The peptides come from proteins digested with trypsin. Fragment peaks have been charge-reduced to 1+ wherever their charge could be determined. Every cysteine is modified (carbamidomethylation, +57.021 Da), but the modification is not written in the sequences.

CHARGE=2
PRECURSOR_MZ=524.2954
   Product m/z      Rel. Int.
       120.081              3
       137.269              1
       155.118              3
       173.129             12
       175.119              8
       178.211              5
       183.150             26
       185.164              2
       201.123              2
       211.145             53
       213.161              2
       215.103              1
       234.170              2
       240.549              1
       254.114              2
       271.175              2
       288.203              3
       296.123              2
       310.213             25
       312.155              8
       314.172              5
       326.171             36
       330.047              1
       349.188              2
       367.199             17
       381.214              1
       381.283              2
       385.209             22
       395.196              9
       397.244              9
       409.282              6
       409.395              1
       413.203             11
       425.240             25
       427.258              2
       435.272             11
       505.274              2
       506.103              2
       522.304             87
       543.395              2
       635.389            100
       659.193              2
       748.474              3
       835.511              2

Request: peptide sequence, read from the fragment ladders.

The precursor, m/z 524.2954 with charge state 2+, has neutral mass 1046.576 Da.

Stepping through the y ions from the C-terminus, beginning from water plus a proton (19.018):
y1 175.119: +156.101 = R
y2 288.203: +113.084 = L/I
y3 435.272: +147.069 = F
y4 522.304: +87.032 = S
y5 635.389: +113.085 = L/I
y6 748.474: +113.085 = L/I
y7 835.511: +87.037 = S
From the last y ion to the whole peptide (MH+): 212.07 = maybe D + P; order not shown

Sequence with mass gaps: [212.07]SLLSFLR. I and L are not distinguished.

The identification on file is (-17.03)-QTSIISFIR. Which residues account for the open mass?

212.07: (-17.03)-QT, 212.080 by calculation
The whole peptide comes to 1046.576 Da, against 1046.576 measured.

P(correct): 0.99
Labelled peaks:
120.08  Imm-F
173.13  SI-CO internal
175.12  y(1)
201.12  SI internal
271.18  y(2)-NH3
288.20  y(2)
385.21  a(4)
395.20  b(4)-H2O
413.20  b(4)
435.27  y(3)
505.27  y(4)-NH3
522.30  y(4)
635.39  y(5)
748.47  y(6)
835.51  y(7)